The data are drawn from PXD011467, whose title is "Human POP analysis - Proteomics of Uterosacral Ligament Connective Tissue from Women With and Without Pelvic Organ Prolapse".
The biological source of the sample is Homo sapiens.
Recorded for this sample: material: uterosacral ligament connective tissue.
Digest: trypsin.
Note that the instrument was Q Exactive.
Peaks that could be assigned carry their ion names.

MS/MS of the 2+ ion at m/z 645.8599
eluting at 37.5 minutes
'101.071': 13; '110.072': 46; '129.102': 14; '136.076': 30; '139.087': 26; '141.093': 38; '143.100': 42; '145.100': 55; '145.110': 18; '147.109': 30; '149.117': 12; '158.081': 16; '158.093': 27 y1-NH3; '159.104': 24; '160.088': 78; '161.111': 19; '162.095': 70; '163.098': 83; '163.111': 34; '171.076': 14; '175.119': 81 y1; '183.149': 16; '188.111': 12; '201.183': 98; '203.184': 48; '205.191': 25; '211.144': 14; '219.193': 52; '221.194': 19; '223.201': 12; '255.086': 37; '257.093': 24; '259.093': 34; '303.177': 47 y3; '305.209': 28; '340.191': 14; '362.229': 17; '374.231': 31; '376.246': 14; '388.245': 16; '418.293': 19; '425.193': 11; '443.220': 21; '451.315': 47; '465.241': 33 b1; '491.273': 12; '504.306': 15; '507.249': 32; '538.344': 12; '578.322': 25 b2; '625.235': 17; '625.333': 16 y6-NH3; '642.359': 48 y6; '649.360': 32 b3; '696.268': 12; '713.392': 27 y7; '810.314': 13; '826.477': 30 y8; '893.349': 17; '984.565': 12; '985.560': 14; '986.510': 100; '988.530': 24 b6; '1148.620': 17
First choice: (itraq8)-C(cam)LAPLEGAR
How sure: firm, 99%
PTMs: an iTRAQ 8-plex tag on the N-terminus and carbamidomethylation on C1 | Formula: C48[13C]7H95N16[15N]O16S | Calculated mass: 1289.7069 Da | Precursor error: -1.2 ppm | Bonds covered: 5 of 8 | Species: Homo sapiens